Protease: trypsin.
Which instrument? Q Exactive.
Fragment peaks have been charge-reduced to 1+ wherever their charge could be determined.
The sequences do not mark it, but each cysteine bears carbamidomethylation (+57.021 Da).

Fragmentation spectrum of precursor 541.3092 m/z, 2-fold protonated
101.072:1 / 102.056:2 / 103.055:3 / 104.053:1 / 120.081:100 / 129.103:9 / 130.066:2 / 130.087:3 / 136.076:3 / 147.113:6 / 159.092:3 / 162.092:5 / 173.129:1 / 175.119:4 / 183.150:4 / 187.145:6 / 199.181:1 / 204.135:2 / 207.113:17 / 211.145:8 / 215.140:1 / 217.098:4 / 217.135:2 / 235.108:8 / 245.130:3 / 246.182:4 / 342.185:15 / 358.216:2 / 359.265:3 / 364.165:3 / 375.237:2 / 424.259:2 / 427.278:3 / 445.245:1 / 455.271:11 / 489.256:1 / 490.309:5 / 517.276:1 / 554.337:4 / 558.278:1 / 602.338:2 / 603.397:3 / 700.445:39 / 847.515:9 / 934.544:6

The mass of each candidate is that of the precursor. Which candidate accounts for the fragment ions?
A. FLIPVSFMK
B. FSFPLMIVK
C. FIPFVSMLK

Candidate B. Series b and y, matched ions: 2 for A, 10 for B and 3 for C.

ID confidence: secure, 99%
Peak assignments: M immonium = 104.053 | F immonium = 120.081 | y1-H2O = 129.103 | y1-NH3 = 130.087 | y1 = 147.113 | int PL-CO = 183.150 | a2 = 207.113 | int PL = 211.145 | b2-H2O = 217.098 | int FP-CO = 217.135 | b2 = 235.108 | int FP = 245.130 | y2 = 246.182 | int PLM = 342.185 | int FPL = 358.216 | y3 = 359.265 | b3-H2O = 364.165 | y7²⁺ = 424.259 | int SFPL = 445.245 | int PLMI = 455.271 | int FPLM = 489.256 | y4 = 490.309 | int PLMIV = 554.337 | y5 = 603.397 | y6 = 700.445 | y7 = 847.515 | y8 = 934.544